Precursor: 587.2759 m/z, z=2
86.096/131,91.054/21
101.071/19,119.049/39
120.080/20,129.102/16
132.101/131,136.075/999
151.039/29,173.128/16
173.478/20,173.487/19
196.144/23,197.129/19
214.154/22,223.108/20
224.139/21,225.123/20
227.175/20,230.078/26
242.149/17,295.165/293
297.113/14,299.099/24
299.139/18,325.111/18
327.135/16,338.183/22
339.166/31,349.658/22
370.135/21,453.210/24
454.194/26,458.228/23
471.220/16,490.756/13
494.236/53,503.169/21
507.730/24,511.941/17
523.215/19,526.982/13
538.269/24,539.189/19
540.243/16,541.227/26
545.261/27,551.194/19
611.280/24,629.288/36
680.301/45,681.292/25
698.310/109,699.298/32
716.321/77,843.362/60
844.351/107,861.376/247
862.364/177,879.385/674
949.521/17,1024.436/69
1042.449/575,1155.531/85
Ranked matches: {"QLNDSASYYL": "99%"}
Modified residues: none; Formula: C52H76N12O19; Monoisotopic mass: 1172.5350 Da; Precursor error: +1.9 ppm; Matched intensity: 81%; Bond coverage: 6 of 9; Order not fixed by the main ion series: Q1-L2, N3-D4, S5-A6
What each peak is: 132.101 is y1 | 295.165 is y2 | 458.228 is y3 | 545.261 is y4 | 242.149 is b2 | 471.220 is b4 | 629.288 is b6 | 716.321 is b7 | 879.385 is b8 | 1042.449 is b9 | 224.139 is b2-18 | 225.123 is b2-17 | 338.183 is b3-18 | 339.166 is b3-17 | 453.210 is b4-18 | 454.194 is b4-17 | 540.243 is b5-18 | 541.227 is b5-17 | 611.280 is b6-18 | 698.310 is b7-18 | 699.298 is b7-17 | 861.376 is b8-18 | 862.364 is b8-17 | 1024.436 is b9-18 | 101.071 is a1 | 214.154 is a2 | 230.078 is ND internal | 299.139 is YY-28 internal | 327.135 is YY internal | 86.096 is Imm-L/I | 136.075 is Imm-Y

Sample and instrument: Sample species: Homo sapiens. Experimental condition: run type: fraction series; strain: SK-N-MC expressing HLA-A*02:01; material: cells; health: Ewing sarcoma; treatment: untreated; extract: HLA class I peptides (bb7.2 immunoprecipitation); fraction: 10. The workflow contained no protease digestion step. Instrument: Orbitrap Fusion.